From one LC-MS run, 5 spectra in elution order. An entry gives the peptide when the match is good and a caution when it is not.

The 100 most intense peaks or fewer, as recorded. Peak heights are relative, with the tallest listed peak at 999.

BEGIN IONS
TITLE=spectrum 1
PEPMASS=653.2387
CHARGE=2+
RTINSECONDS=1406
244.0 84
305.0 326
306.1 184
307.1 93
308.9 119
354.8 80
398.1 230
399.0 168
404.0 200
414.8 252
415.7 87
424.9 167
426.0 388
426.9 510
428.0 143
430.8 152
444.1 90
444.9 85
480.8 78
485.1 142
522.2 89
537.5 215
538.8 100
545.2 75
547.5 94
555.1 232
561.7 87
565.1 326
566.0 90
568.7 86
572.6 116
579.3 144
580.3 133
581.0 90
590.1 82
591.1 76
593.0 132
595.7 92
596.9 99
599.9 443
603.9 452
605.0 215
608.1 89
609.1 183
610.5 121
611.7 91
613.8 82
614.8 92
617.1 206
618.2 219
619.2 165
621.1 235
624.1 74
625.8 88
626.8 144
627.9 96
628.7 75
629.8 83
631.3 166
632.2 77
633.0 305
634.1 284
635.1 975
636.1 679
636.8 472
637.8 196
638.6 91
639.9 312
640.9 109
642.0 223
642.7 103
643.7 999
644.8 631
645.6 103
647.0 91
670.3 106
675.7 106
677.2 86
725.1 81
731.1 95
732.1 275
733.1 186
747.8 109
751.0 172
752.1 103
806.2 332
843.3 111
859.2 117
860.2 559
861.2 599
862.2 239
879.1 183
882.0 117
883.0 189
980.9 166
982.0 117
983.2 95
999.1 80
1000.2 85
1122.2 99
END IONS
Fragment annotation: -
Sequence: no reliable match

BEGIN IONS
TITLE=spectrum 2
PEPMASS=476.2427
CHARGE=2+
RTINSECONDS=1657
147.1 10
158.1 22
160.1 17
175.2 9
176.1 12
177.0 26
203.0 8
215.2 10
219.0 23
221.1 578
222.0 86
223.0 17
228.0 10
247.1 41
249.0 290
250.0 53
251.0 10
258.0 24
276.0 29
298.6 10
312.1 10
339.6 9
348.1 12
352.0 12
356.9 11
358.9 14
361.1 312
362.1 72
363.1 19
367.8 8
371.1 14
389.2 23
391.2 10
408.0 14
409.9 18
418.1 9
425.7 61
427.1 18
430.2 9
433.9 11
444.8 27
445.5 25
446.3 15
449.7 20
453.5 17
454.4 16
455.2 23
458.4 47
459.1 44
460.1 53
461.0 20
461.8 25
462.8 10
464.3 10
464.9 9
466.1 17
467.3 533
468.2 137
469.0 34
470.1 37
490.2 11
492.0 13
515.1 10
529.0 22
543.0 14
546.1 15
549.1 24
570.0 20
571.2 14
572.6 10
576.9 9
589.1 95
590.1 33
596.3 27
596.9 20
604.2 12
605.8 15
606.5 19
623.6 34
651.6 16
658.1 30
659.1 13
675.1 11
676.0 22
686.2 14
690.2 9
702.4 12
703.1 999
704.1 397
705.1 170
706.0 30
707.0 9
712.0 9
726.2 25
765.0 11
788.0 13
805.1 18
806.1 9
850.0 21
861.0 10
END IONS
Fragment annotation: 221.1 is a2; 249.0 is b2; 258.0 is y2-H2O; 276.0 is y2; 389.2 is y3; 425.7 is y7 2+; 460.1 is y4; 461.0 is y4 13C; 467.3 is precursor-H2O 2+; 589.1 is y5; 590.1 is y5 13C; 658.1 is b6-H2O; 659.1 is b6-H2O 13C; 703.1 is y6; 704.1 is y6 13C
Sequence: TFNEALEK (confidence 0.90)

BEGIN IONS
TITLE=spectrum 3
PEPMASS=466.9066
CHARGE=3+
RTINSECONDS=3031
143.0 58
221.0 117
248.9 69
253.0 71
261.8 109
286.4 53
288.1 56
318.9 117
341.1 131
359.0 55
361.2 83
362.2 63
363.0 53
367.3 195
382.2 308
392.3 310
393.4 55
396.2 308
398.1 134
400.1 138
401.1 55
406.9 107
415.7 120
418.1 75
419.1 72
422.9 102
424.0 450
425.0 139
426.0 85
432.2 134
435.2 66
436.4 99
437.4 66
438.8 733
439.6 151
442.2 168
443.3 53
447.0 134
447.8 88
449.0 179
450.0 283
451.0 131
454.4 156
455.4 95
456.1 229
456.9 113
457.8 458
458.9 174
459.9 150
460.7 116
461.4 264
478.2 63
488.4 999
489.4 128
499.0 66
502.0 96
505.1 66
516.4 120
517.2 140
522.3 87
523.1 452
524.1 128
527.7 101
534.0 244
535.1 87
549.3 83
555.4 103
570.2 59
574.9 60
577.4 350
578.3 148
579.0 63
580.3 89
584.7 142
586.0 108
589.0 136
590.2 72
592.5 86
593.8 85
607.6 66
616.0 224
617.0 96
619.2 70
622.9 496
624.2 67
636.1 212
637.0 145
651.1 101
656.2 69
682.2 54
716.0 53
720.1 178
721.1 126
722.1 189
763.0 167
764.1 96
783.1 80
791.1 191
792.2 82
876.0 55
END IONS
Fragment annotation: 382.2 is b6 2+; 392.3 is y7 2+; 424.0 is y4; 425.0 is y4 13C; 438.8 is b7 2+; 488.4 is b8 2+; 505.1 is y5-H2O; 523.1 is y5; 524.1 is y5 13C; 616.0 is b5; 617.0 is b5 13C; 619.2 is y6-NH3; 636.1 is y6; 783.1 is y7
Sequence: HYSDIFIVGGYK (confidence 0.60)

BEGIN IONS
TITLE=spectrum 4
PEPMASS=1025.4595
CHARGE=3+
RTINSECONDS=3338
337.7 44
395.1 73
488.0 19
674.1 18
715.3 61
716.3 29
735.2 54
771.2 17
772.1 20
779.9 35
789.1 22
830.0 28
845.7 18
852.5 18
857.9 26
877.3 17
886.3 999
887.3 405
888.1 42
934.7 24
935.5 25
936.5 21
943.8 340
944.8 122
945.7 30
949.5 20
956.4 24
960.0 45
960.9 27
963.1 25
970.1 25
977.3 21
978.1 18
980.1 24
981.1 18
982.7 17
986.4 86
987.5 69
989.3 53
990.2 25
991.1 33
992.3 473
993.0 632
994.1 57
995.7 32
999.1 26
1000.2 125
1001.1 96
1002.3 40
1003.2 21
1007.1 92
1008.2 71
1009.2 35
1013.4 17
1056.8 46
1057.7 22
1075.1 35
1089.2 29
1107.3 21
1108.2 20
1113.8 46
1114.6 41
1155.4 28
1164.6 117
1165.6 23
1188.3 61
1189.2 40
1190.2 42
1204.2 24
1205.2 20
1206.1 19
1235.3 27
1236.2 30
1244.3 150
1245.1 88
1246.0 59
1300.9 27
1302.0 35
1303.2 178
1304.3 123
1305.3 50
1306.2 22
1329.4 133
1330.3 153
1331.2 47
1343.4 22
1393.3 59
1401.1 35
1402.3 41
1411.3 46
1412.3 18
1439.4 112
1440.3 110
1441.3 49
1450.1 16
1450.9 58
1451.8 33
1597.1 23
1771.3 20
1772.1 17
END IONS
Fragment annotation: -
Sequence: no peptide assigned

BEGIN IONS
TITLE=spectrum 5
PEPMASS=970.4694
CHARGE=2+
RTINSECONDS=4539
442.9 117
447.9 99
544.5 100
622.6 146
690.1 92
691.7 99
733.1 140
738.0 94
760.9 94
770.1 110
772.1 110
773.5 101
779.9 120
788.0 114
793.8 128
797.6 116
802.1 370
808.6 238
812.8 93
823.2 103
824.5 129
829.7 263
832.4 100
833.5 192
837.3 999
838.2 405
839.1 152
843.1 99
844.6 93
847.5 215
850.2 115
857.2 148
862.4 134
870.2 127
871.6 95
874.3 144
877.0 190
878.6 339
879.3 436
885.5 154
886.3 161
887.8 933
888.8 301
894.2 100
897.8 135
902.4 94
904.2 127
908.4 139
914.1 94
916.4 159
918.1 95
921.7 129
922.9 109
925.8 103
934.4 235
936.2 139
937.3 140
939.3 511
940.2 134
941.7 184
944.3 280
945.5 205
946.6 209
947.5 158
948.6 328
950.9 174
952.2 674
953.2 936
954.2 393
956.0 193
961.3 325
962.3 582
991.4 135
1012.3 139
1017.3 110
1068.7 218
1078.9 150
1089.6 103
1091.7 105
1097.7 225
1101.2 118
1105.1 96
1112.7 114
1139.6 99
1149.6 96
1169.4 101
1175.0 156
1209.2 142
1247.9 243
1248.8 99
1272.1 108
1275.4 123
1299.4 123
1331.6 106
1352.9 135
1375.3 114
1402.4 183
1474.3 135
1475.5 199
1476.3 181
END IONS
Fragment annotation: -
Sequence: none found

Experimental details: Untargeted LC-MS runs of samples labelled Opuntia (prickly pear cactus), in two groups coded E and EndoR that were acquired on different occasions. The digest was prepared with trypsin. Fragmentation by CID. Expect fragment mass errors of up to 0.5 m/z.